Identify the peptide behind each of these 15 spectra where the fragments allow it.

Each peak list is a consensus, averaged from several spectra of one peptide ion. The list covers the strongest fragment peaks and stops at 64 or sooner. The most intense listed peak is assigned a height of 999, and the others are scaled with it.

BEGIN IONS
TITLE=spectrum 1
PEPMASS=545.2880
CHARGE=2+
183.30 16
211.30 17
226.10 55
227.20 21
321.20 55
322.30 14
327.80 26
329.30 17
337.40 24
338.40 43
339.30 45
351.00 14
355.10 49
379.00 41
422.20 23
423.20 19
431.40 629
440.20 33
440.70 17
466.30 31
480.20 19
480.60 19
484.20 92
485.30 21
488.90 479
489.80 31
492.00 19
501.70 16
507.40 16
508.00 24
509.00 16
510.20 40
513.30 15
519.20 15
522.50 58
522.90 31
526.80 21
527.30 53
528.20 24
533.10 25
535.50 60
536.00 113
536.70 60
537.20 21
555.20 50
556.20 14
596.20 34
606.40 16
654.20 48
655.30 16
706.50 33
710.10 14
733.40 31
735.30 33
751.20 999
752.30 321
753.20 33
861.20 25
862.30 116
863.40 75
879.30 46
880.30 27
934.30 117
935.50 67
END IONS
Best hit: LPQPVAEQAH
Probability: 99%
Matched intensity: 73% | Taxon: Escherichia coli
Annotated peaks:
  751.20 y(7)
  431.40 y(8)-18^2
  488.90 y(9)^2
  752.30 y(7) M+1
  934.30 b(9)
  862.30 y(8)-17
  536.00 parent-18^2
  484.20 y(4)
  321.20 b(3)-18
  555.20 y(5)
  355.10 y(3)
  654.20 y(6)
  879.30 y(8)
  339.30 b(3)
  735.30 b(7)
  440.20 y(8)^2
  733.40 y(7)-18
  880.30 y(8) M+1
  485.30 y(4) M+1
  655.30 y(6) M+1
  556.20 y(5) M+1

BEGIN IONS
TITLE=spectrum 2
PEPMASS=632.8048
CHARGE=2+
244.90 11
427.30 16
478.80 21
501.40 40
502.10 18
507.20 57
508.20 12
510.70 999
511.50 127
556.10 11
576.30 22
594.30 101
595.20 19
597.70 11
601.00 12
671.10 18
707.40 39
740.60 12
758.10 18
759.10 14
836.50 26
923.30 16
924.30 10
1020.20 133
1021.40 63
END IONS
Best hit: LMPSELSGGM(ox)AR
Probability: 99%
Matched intensity: 76% | Taxon: Escherichia coli
Annotated peaks:
  510.70 y(10)^2
  1020.20 y(10)
  594.30 y(6)
  507.20 y(5)
  707.40 y(7)
  836.50 y(8)
  595.20 y(6) M+1
  508.20 y(5) M+1

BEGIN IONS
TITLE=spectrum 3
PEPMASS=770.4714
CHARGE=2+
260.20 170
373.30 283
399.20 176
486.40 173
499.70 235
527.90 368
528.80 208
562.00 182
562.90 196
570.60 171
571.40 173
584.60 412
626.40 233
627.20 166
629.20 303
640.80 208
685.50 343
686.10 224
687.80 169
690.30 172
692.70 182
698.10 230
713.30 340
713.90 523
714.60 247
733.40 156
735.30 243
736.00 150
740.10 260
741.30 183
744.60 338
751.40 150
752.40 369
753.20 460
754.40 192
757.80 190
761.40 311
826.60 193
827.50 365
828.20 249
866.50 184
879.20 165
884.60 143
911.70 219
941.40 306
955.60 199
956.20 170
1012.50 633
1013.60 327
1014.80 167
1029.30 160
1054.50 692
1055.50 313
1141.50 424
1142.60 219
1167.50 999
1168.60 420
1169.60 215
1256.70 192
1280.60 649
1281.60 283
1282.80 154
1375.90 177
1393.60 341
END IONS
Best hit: LGLDEGKEVLILLK
Probability: 99%
Matched intensity: 55% | Taxon: Escherichia coli
Annotated peaks:
  1167.50 b(11)
  1054.50 b(10)
  1280.60 b(12)
  1012.50 y(9)
  713.90 y(13)^2
  1141.50 y(10)
  1168.60 b(11) M+1
  527.90 b(5) or b(10)^2
  827.50 y(7)
  685.50 y(12)^2
  1393.60 b(13)
  713.30 b(7)
  1013.60 y(9) M+1
  1055.50 b(10) M+1
  761.40 parent-18^2
  941.40 b(9)
  629.20 y(11)^2
  373.30 y(3)
  1281.60 b(12) M+1
  1142.60 y(10) M+1
  640.80 b(12)^2
  955.60 y(8)
  1256.70 y(11)
  399.20 b(4)
  486.40 y(4)
  571.40 y(10)^2
  260.20 y(2)

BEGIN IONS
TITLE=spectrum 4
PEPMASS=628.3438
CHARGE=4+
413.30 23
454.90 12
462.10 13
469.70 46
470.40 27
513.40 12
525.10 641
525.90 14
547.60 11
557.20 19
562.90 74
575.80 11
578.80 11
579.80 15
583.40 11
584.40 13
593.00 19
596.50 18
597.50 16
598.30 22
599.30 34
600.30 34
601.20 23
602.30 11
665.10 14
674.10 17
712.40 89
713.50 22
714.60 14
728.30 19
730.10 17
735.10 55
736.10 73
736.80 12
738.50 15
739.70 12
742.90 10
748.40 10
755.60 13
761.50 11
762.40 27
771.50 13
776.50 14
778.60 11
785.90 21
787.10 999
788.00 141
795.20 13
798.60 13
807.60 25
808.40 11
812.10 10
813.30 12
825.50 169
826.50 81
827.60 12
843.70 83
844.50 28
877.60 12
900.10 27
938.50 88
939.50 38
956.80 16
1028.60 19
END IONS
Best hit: IIDGAELLIPM(ox)AGLINKEDELAR
Probability: 90%
Matched intensity: 66% | Taxon: Escherichia coli
Annotated peaks:
  787.10 y(14)^2
  525.10 y(14)^3
  825.50 b(8)
  712.40 b(7)
  938.50 b(9)
  843.70 y(15)^2
  826.50 b(8) M+1
  939.50 b(9) M+1
  599.30 b(6)
  900.10 y(16)^2
  713.50 b(7) M+1

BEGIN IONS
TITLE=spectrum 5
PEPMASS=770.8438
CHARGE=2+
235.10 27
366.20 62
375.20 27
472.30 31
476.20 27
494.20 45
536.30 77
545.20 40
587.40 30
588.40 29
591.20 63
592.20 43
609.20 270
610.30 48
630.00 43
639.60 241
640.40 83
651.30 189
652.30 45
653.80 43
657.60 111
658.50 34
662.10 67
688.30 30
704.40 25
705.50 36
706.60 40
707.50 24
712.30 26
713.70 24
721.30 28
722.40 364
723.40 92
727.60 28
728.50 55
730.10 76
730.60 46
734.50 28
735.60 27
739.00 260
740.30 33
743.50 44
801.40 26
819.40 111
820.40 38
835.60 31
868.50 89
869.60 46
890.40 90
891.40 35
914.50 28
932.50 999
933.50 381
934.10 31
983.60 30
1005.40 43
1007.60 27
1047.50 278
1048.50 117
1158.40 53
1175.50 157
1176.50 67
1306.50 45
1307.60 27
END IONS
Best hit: M(ox)SMQDPIADM(ox)LTR
Probability: 95%
Matched intensity: 66% | Taxon: Escherichia coli
Annotated peaks:
  932.50 y(8)
  933.50 y(8) M+1
  722.40 y(6)
  1047.50 y(9)
  609.20 b(5)
  651.30 y(5)
  1175.50 y(10)
  1048.50 y(9) M+1
  819.40 b(7)
  723.40 y(6) M+1
  890.40 b(8)
  536.30 y(4)
  1176.50 y(10) M+1
  591.20 b(5)-18
  366.20 b(3)
  610.30 b(5) M+1
  494.20 b(4)
  652.30 y(5) M+1
  653.80 y(11)^2
  1005.40 b(9)
  820.40 b(7) M+1
  891.40 b(8) M+1
  688.30 b(6)-18
  914.50 y(8)-18
  476.20 b(4)-18
  235.10 b(2)
  801.40 b(7)-18
  704.40 y(6)-18

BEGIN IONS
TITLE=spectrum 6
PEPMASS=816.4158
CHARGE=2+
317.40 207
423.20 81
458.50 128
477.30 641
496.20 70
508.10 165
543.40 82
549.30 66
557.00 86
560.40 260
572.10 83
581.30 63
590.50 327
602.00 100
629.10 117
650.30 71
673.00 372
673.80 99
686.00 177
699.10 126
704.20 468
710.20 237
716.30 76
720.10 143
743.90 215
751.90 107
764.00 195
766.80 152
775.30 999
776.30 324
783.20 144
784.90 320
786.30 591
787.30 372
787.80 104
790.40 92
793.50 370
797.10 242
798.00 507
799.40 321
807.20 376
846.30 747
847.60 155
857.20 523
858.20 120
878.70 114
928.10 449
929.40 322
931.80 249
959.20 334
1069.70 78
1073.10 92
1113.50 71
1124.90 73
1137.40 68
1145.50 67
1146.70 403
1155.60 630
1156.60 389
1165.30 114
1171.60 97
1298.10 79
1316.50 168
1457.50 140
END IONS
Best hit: IVEEAMIAANIC(cam)AAR
Probability: 99%
Matched intensity: 49% | Taxon: Escherichia coli
Annotated peaks:
  775.30 y(7)
  846.30 y(8)
  477.30 y(4)
  1155.60 b(11)
  786.30 b(7)
  857.20 b(8)
  704.20 y(6)
  1156.60 b(11) M+1
  807.20 parent-18^2
  787.30 b(7) M+1
  673.00 b(6)
  959.20 y(9)
  776.30 y(7) M+1
  710.20 y(13)^2
  1457.50 b(14)
  858.20 b(8) M+1
  572.10 y(5)-18
  1137.40 b(11)-18
  581.30 y(11)^2

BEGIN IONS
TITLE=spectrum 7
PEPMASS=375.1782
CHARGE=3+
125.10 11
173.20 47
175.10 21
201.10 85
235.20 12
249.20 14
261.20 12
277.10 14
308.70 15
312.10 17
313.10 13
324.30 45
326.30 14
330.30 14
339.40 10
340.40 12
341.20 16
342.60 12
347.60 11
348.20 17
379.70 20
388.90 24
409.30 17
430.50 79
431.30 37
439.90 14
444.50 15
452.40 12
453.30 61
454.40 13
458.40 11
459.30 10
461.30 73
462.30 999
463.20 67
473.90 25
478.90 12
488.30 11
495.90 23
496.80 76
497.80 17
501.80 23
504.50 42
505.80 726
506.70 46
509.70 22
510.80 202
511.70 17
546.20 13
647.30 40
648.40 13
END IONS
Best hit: LSFETSM(ox)HR
Probability: 99%
Matched intensity: 64% | Taxon: Escherichia coli
Annotated peaks:
  462.30 y(7)^2
  505.80 y(8)^2
  201.10 b(2)
  496.80 y(8)-18^2
  453.30 y(7)-18^2
  173.20 a(2)
  388.90 y(6)^2
  175.10 y(1)

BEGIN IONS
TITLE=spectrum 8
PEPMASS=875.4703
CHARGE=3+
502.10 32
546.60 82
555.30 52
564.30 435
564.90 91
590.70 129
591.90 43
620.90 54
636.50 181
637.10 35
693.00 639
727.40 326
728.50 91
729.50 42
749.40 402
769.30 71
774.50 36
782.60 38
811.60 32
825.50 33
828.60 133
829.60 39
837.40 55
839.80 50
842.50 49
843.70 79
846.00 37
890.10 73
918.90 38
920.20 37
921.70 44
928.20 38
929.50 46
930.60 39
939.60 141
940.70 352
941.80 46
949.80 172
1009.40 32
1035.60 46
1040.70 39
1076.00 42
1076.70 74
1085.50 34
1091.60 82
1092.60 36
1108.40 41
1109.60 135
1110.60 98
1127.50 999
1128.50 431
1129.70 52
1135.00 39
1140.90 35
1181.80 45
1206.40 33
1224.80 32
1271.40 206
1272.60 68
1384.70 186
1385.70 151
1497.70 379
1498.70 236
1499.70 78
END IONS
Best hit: LLGGAEDLGITC(cam)ALIPTTTPGVEIGR
Probability: 90%
Matched intensity: 77% | Taxon: Escherichia coli
Annotated peaks:
  1127.50 y(11)
  693.00 b(14)^2
  564.30 y(11)^2
  1128.50 y(11) M+1
  749.40 b(15)^2
  1497.70 b(15)
  940.70 b(19)-18^2
  727.40 y(7)
  1498.70 b(15) M+1
  1271.40 b(13)
  1384.70 b(14)
  636.50 b(13)^2
  949.80 b(19)^2
  1385.70 b(14) M+1
  939.60 b(10)
  1109.60 y(11)-18
  828.60 y(8)
  1110.60 y(11)-18 M+1
  728.50 y(7) M+1
  843.70 y(16)^2
  769.30 b(8)
  1272.60 b(13) M+1
  620.90 y(12)^2
  929.50 y(9)
  1040.70 b(11)
  829.60 y(8) M+1

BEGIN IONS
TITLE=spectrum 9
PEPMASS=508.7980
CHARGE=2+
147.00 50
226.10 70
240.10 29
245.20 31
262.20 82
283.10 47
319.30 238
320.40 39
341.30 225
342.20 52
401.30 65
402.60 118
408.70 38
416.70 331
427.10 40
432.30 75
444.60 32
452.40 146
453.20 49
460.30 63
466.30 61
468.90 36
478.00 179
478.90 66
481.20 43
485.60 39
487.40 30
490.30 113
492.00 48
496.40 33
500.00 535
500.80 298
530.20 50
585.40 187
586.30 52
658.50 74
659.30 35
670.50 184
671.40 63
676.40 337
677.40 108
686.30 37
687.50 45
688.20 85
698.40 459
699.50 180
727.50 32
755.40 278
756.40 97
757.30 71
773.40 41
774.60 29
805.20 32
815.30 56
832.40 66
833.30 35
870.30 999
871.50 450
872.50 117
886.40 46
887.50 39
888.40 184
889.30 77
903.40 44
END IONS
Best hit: IARPFIGDK
Probability: 99%
Matched intensity: 46% | Taxon: Escherichia coli
Annotated peaks:
  500.00 parent-18^2
  698.40 b(6)
  676.40 y(6)
  416.70 y(7)^2
  755.40 b(7)
  319.30 y(3)
  341.30 b(3)
  585.40 b(5)
  670.50 a(6)
  699.50 b(6) M+1
  452.40 y(8)^2
  677.40 y(6) M+1
  756.40 b(7) M+1
  262.20 y(2)
  432.30 y(4)
  658.50 y(6)-18
  586.30 b(5) M+1
  727.50 a(7)
  245.20 y(2)-17

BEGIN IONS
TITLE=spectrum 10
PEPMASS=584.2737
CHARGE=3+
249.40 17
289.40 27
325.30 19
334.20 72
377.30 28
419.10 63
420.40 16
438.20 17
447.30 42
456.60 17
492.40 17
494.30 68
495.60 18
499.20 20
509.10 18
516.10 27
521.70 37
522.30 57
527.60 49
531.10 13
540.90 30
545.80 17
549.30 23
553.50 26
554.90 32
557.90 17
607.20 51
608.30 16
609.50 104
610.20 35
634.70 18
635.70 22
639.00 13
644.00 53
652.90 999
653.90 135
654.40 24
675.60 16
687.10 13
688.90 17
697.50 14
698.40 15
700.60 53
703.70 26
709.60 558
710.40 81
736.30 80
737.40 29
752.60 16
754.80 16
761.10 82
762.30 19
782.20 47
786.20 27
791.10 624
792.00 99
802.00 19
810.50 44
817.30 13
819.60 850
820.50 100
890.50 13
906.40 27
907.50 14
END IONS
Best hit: IGYLSSSHGIEDDAMR
Probability: 99%
Matched intensity: 69% | Taxon: Escherichia coli
Annotated peaks:
  652.90 y(12)^2
  819.60 y(15)^2
  791.10 y(14)^2
  709.60 y(13)^2
  609.50 y(11)^2
  736.30 y(6)
  334.20 b(3)
  522.30 y(9)^2
  607.20 y(5)
  447.30 b(4)
  737.40 y(6) M+1
  377.30 y(3)
  906.40 y(8)
  608.30 y(5) M+1
  907.50 y(8) M+1

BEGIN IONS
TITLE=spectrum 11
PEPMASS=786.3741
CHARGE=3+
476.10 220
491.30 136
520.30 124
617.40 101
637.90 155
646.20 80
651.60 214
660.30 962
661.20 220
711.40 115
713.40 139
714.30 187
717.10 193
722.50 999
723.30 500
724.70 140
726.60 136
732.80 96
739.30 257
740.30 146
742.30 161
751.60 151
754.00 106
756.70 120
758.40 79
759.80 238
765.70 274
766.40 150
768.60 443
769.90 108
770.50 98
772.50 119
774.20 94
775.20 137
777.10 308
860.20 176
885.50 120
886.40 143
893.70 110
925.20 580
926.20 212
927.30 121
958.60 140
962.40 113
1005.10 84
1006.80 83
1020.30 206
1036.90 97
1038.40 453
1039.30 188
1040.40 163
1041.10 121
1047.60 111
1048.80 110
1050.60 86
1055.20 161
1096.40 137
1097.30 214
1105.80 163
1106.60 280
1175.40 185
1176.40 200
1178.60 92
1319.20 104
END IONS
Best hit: LSELGNQYSNNVLDATM(ox)GWTK
Probability: 90%
Matched intensity: 27% | Taxon: Escherichia coli
Annotated peaks:
  660.30 b(12)^2
  925.20 y(8)
  1038.40 y(9)
  739.30 y(6)
  926.20 y(8) M+1
  717.10 b(13)^2
  1039.30 y(9) M+1
  742.30 b(7)
  740.30 y(6) M+1
  491.30 y(4)
  962.40 b(18)^2

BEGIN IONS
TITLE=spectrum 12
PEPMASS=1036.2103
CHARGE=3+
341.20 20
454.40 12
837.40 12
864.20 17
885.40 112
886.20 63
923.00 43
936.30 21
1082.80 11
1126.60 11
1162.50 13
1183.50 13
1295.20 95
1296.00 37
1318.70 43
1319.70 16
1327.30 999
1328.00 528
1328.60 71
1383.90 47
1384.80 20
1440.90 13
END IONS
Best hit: LNLIPSM(ox)ASIQTTLVNNEVSKPLFDM(ox)AK
Probability: 60%
Annotated peaks:
  1327.30 y(24)^2
  885.40 y(24)^3
  1383.90 y(25)^2
  923.00 y(25)^3
  341.20 b(3)
  837.40 y(7)

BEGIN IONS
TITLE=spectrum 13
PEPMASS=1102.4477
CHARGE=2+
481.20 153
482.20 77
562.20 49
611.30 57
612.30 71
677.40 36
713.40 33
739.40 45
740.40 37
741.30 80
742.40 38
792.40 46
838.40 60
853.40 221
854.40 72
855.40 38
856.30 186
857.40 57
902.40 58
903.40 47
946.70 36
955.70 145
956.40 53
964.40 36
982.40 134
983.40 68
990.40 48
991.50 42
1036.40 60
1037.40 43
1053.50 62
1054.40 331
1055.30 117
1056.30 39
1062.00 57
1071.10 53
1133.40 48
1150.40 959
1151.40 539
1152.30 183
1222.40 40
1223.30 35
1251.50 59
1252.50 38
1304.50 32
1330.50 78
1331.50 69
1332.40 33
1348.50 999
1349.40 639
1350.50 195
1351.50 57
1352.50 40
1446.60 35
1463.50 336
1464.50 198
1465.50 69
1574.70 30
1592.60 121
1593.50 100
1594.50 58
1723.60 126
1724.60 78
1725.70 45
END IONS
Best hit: M(ox)FWMEDPTPAENQEC(cam)FR
Probability: 99%
Matched intensity: 75% | Taxon: Escherichia coli
Annotated peaks:
  1348.50 y(11)
  1150.40 y(9)
  1349.40 y(11) M+1
  1463.50 y(12)
  1054.40 b(8)
  853.40 y(6)
  1464.50 y(12) M+1
  856.30 b(6)
  481.20 b(3)
  955.70 y(15)^2
  982.40 y(7)
  1723.60 y(14)
  1592.60 y(13)
  1055.30 b(8) M+1
  1593.50 y(13) M+1
  741.30 b(5)
  1330.50 y(11)-18
  1724.60 y(14) M+1
  482.20 y(3)
  854.40 y(6) M+1
  612.30 b(4)
  983.40 y(7) M+1
  1053.50 y(8)
  838.40 b(6)-18
  1251.50 y(10)
  857.40 b(6) M+1
  611.30 y(4)
  1351.50 b(11)
  739.40 y(5)
  1352.50 b(11) M+1
  1222.40 b(10)
  742.40 b(5) M+1
  1252.50 y(10) M+1
  964.40 y(7)-18
  1446.60 y(12)-17
  1223.30 b(10) M+1
  713.40 a(5)
  1574.70 y(13)-18

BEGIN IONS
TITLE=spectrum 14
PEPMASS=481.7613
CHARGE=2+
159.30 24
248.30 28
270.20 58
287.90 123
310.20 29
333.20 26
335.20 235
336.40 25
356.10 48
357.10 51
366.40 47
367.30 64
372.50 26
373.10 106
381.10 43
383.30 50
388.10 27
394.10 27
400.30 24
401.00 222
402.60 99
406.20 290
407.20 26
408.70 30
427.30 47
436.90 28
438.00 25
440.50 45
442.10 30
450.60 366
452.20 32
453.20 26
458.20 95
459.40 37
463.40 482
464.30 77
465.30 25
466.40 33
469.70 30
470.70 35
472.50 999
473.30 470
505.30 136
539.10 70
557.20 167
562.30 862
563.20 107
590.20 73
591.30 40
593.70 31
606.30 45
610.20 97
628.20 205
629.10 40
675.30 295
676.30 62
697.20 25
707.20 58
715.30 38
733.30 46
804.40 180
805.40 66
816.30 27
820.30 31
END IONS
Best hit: GTEIGVASTK
Probability: 99%
Matched intensity: 57% | Taxon: Escherichia coli
Annotated peaks:
  472.50 parent-18^2
  562.30 y(6)
  675.30 y(7)
  406.20 y(4)
  335.20 y(3)
  628.20 b(7)
  804.40 y(8)
  557.20 b(6)
  505.30 y(5)
  563.20 y(6) M+1
  373.10 a(4)
  402.60 y(8)^2
  610.20 b(7)-18
  458.20 b(5)
  805.40 y(8) M+1
  676.30 y(7) M+1
  629.10 b(7) M+1
  715.30 b(8)
  459.40 b(5) M+1
  816.30 b(9)
  407.20 y(4) M+1

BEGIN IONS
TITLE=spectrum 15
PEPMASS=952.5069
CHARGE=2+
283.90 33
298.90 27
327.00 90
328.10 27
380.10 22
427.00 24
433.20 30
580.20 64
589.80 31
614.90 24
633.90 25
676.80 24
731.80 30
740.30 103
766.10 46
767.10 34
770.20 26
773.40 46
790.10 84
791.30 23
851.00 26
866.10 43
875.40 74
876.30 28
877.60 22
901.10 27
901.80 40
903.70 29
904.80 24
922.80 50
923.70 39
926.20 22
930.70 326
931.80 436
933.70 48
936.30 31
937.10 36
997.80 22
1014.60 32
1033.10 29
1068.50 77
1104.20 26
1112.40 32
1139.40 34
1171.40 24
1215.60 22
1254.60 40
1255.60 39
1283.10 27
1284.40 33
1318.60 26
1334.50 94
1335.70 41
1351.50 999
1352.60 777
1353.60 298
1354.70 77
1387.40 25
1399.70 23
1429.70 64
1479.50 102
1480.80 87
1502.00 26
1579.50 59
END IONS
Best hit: (ac)-LGIVKPWNSTWFANTK
Probability: 99%
Matched intensity: 48% | Taxon: Escherichia coli
Annotated peaks:
  1351.50 y(11)
  1352.60 y(11) M+1
  740.30 y(12)^2
  1479.50 y(12)
  1334.50 y(11)-17
  790.10 y(13)^2
  1068.50 y(9)
  580.20 y(5)
  766.10 y(6)
  1335.70 y(11)-17 M+1
  1254.60 y(10)
  1255.60 y(10) M+1
  936.30 y(8)-18
  433.20 y(4)

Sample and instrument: The sample was prepared from Escherichia coli. Frag. method: CID. Fragment tolerance: 0.5 m/z.